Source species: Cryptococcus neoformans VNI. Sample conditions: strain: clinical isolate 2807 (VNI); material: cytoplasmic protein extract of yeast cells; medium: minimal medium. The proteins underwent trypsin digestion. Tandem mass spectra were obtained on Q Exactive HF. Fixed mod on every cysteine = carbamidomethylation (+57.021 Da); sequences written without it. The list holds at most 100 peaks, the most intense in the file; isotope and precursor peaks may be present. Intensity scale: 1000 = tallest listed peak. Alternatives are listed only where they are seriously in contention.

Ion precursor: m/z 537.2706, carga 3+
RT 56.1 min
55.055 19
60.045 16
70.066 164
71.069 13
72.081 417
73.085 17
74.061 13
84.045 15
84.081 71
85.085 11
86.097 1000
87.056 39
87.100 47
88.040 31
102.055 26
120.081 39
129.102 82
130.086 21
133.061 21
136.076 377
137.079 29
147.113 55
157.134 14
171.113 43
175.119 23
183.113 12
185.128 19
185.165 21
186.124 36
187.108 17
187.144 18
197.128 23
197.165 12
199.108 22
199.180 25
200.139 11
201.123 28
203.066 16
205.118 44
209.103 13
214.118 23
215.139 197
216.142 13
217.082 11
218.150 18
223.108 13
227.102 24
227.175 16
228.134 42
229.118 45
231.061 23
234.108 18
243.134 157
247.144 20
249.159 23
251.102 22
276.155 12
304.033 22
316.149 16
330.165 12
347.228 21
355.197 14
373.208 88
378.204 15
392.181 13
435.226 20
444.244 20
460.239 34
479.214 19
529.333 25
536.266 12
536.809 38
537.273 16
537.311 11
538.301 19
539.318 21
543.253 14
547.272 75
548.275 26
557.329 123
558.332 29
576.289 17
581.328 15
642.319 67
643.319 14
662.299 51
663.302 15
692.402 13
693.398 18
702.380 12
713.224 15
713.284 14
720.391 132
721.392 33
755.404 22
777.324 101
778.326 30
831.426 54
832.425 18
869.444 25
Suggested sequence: KIDSLYLDDSSPEK, 0.99
Mods: none
Molecular formula: C70H112N16O27
Precursor mass error: +1.0 ppm
Intensity explained: 62%
Cleavages seen: 10 of 13
From protein: NAD-specific glutamate dehydrogenase (CNAG_00879, J9VU39)
Position in protein: 168-181
Protein's organism: Cryptococcus neoformans
Precursor neutral mass: 1608.790 Da
Order not shown by the fragments: K1-S4
Peak assignments:
y1+ 147.113
y1++ 74.061
y2+ 276.155
y3+ 373.208
y3++ 187.108
y4+ 460.239
y5+ 547.272
y6+ 662.299
y7+ 777.324
b4+ 444.244
b5+ 557.329
b6+ 720.391
y1-H2O+ 129.102
y1-NH3+ 130.086
y3-H2O+ 355.197
b5-H2O+ 539.318
b6-H2O+ 702.380
a5+ 529.333
precursor+++ 537.273
int. SL-H2O 183.113
int. PE-CO 199.108
int. SL 201.123
int. DS 203.066
int. PE 227.102
int. ID 229.118
int. DD 231.061
int. IDS 316.149
int. YLD 392.181
int. DSLY 479.214
immonium S 60.045
immonium P 70.066
immonium E-H2O 84.045
immonium K-NH3 84.081
immonium L/I 86.097
immonium D 88.040
immonium E 102.055
immonium Y 136.076
immonium P isotope 71.069
immonium K-NH3 isotope 85.085
immonium L/I isotope 87.100
immonium Y isotope 137.079
y5+ isotope 548.275
b5+ isotope 558.332
y6+ isotope 663.302
b6+ isotope 721.392
y7+ isotope 778.326